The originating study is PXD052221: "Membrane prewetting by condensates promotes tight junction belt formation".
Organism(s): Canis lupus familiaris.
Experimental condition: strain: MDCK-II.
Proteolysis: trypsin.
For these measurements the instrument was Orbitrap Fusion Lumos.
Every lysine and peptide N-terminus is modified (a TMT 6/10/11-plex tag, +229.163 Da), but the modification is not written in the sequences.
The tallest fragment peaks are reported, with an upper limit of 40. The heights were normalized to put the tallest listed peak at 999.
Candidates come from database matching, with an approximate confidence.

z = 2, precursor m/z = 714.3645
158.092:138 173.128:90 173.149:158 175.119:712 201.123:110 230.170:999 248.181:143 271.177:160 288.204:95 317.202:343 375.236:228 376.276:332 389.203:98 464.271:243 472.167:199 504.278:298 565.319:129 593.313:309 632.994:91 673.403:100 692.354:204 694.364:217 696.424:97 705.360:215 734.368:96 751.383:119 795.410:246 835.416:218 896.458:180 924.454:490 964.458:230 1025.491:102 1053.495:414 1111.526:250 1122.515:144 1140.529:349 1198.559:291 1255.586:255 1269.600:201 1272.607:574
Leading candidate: SFETTEESLR
Confidence: 99%
Formula: C58[13C]4H99N14[15N]O23
Protein's organism: Canis lupus
Termini: one end was not made by the enzyme
Residues whose order the peaks leave open: none
Peaks accounted for: y1+ (175.12), y2+ (288.20), y3+ (375.24), y4+ (504.28), y6+ (734.37), y7+ (835.42), y8+ (964.46), y9+ (1111.53), b1+ (317.20), b2+ (464.27), b3+ (593.31), b4+ (694.36), b5+ (795.41), b6+ (924.45), b7+ (1053.50), b8+ (1140.53), y1-NH3+ (158.09), y2-NH3+ (271.18), b8-H2O+ (1122.52), a3+ (565.32), a6+ (896.46), precursor-H2O++ (705.36), int(SL-CO) (173.13), int(SL) (201.12), whole tag (230.17)